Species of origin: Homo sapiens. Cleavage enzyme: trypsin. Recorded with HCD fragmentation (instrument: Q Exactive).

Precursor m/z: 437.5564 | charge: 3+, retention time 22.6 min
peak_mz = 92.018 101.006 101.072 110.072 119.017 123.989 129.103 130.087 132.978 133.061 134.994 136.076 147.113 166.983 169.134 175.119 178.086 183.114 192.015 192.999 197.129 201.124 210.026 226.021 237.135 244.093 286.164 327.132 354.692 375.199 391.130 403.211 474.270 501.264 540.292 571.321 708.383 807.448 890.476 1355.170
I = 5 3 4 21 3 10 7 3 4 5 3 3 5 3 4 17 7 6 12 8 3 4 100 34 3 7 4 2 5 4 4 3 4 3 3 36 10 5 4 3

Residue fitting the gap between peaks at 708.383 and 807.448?
The residue mass of valine (V) is 99.068, which matches the gap of 99.065.

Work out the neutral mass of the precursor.
The value is 1309.647 Da, the product of (m/z − 1.00728) and 3.

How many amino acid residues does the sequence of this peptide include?
Its length is 11 residues.

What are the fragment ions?
* 175.119 = y1 +R
* 375.199 = y3 +AE
* 474.270 = y4 +V
* 571.321 = y5 +P
* 286.164 = y5^2
* 708.383 = y6 +H
* 354.692 = y6^2
* 807.448 = y7 +V
* 201.124 = a2
* 391.130 = DQM[Oxidation] internal
* 101.072 = imm Q
* 110.072 = imm H

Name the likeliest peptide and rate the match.
LDQM[Oxidation]VHPVAER [very high, 99%]

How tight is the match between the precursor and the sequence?
Taking 437.5556 as the calculated m/z, the error equals +1.9 ppm.